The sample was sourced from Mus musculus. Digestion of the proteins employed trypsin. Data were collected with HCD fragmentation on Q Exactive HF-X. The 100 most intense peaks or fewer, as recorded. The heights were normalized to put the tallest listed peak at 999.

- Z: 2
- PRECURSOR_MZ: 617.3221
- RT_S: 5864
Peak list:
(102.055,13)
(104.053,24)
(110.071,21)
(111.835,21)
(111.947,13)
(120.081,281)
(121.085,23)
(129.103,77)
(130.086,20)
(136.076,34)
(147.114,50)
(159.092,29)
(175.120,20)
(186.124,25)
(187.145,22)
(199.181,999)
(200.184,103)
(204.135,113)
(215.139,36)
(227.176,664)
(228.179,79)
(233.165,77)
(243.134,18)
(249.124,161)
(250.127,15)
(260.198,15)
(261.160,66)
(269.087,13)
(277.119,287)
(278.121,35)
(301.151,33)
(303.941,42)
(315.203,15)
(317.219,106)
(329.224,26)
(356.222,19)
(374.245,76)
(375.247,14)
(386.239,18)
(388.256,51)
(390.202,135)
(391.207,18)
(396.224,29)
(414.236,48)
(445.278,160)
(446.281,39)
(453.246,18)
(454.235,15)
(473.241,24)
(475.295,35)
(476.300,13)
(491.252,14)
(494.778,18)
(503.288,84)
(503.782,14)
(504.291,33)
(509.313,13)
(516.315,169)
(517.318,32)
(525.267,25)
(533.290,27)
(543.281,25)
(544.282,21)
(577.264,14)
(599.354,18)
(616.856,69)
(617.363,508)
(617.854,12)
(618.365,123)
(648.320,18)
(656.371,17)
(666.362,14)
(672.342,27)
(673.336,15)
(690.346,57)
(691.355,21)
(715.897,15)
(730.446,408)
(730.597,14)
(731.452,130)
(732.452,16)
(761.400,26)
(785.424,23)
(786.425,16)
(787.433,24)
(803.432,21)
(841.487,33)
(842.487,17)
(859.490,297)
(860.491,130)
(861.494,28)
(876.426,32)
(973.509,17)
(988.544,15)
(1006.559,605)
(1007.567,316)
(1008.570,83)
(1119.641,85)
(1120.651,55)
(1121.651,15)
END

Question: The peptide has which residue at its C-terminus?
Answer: Arginine, R.

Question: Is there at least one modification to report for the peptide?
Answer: Negative.

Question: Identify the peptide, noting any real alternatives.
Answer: LLMDLDINMR - 0.99

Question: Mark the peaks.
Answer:
m/z 175.120: y1
m/z 533.290: y4
m/z 648.320: y5
m/z 761.400: y6
m/z 876.426: y7
m/z 227.176: b2
m/z 473.241: b4
m/z 199.181: a2
m/z 104.053: M immonium
m/z 200.184: a2 13C
m/z 228.179: b2 13C
Further peaks fit a co-eluting peptide: ILFEITAGALGK, charge 2, m/z 616.87; its peaks: y1 147.114, y2 204.135, y3 317.219, b3 374.245, y4 388.256, y5 445.278, b4 503.288, y6 516.315, y7 617.363, y8 730.446, y9 859.490, y10 1006.559, y11 1119.641